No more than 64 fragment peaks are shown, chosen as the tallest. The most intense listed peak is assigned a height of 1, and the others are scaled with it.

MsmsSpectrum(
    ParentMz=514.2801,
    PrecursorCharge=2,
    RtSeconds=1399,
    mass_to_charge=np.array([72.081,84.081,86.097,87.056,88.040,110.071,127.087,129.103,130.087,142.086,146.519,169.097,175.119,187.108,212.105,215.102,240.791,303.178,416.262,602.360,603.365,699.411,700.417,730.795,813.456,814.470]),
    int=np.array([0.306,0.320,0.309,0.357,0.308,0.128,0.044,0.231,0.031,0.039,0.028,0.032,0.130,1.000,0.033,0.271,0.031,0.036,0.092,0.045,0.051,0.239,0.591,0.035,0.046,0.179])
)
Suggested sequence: DVNPSVLQR
Conf.: near certain
Modified residues: none
Molecular formula: C43H74N14O15
Calculated mass: 1026.5458 Da
Mass error: -0.2 ppm
Intensity explained: 64%
Bonds covered: 6 of 8
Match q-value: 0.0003
From protein: Cysteine-rich venom protein (A0A646QDZ6)
What each peak is: 72.081 (imm(V)), 86.097 (imm(L/I)), 87.056 (imm(N)), 88.040 (a1), 175.119 (y1), 187.108 (a2), 215.102 (b2), 303.178 (y2), 416.262 (y3), 602.360 (y5), 699.411 (y6), 813.456 (y7)

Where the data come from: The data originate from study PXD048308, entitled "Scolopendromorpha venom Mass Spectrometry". Whole venoms from individual scolopendromorph centipedes were digested with trypsin and analysed by LC-MS/MS to characterise venom protein composition. Each individual venom sample was injected in technical triplicate, with spiked E. coli protein standards for label-free quantification. Sample details: organism: Hemiscolopendra marginata; material: whole venom; extract: tryptic digest with spiked E. coli protein standards. enzyme=trypsin. The mass spectrometer was Q Exactive HF.